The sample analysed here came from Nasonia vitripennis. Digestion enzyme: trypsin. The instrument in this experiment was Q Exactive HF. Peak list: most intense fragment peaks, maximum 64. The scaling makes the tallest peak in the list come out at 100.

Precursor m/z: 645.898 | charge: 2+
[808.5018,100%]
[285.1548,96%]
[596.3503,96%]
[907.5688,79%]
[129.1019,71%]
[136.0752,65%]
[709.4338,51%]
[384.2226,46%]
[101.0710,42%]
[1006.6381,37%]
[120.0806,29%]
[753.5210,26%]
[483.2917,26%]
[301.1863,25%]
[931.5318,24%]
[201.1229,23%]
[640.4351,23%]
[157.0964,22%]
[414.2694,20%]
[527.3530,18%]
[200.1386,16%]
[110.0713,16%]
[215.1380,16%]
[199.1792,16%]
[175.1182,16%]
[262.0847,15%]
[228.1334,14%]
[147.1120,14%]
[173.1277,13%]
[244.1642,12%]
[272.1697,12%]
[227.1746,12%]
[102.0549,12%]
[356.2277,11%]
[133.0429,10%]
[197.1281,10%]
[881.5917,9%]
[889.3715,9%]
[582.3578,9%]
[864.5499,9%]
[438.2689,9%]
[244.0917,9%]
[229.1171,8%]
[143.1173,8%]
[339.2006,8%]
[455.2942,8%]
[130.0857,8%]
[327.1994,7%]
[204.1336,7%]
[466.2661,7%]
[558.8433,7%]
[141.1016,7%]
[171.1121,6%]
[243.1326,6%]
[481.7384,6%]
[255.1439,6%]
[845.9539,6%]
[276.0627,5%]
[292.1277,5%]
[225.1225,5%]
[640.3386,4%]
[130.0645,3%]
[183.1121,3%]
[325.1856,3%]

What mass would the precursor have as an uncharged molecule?
1289.781 Da. Working: subtract the proton mass 1.00728 from the m/z, then multiply by 2.

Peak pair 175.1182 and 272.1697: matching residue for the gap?
gap=97.0515; residue=proline (P); residue mass=97.0528

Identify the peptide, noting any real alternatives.
  GVQVVVIPAGVPR 99%

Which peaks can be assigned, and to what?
[(175.1182, "y1"), (272.1697, "y2"), (596.3503, "y6"), (709.4338, "y7"), (808.5018, "y8"), (907.5688, "y9"), (1006.6381, "y10"), (157.0964, "b2"), (285.1548, "b3"), (384.2226, "b4"), (483.2917, "b5"), (582.3578, "b6"), (255.1439, "y2-NH3"), (466.2661, "b5-NH3"), (129.1019, "a2"), (356.2277, "a4"), (455.2942, "a5"), (197.1281, "int(VP)"), (200.1386, "int(VQ-CO)"), (228.1334, "int(VQ)"), (325.1856, "int(PAGV)"), (327.1994, "int(VQV)"), (339.2006, "int(IPAG)"), (101.0710, "imm(Q)")]

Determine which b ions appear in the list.
b2, b3, b4, b5 and b6.

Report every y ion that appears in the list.
y1, y2, y6, y7, y8, y9 and y10.